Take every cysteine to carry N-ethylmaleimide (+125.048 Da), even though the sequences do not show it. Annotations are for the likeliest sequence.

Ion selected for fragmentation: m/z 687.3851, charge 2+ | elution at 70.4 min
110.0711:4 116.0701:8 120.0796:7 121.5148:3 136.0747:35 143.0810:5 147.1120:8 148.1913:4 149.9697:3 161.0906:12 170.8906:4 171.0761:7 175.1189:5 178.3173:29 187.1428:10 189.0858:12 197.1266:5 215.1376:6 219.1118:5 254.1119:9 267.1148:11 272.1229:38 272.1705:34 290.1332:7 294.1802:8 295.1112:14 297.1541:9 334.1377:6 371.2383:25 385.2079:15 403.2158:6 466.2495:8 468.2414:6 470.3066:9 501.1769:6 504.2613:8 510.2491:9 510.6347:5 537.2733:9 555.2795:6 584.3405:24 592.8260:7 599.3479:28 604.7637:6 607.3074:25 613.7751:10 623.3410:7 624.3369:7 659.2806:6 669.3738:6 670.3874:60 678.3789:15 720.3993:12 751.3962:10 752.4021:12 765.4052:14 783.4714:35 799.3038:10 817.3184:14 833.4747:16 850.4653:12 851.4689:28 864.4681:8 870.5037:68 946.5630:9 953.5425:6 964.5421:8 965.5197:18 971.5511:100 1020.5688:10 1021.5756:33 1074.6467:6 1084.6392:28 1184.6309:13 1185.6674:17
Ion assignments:
y1 +R: 175.1189
y2 +P: 272.1705
y3 +V: 371.2383
y4 +V: 470.3066
y5 +E: 599.3479
y6 +A: 670.3874
y7 +L: 783.4714
y8 +S: 870.5037
y9 +T: 971.5511
y10 +L: 1084.6392
y11 +T: 1185.6674
b2 +ST: 189.0858
b3 +T: 290.1332
b4 +L: 403.2158
b5 +T: 504.2613
y9-H2O: 953.5425
y11-H2O^2: 584.3405
b2-H2O: 171.0761
b3-H2O: 272.1229
b4-H2O: 385.2079
a2: 161.0906
precursor-H2O^2: 678.3789
internal TL-CO: 187.1428
internal VP: 197.1266
internal TL: 215.1376
Ranking:
#1 STTLTSLAEVVPR [0.99]
Modifications: none
Chemical formula: C59H104N16O21
Matched intensity: 52%
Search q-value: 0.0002
Precursor neutral mass: 1372.756 Da

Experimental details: Species in the dataset: Yarrowia lipolytica and Rhodotorula toruloides. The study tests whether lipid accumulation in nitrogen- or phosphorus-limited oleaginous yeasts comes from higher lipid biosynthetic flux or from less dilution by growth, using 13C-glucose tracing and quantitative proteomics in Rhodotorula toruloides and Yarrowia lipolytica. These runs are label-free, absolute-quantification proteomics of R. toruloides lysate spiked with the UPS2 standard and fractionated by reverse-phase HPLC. The sample: strain: IFO0880; material: cells; method: label-free data-dependent acquisition, Orbitrap Fusion Lumos. The proteins underwent trypsin digestion. Note that fragmentation was by HCD.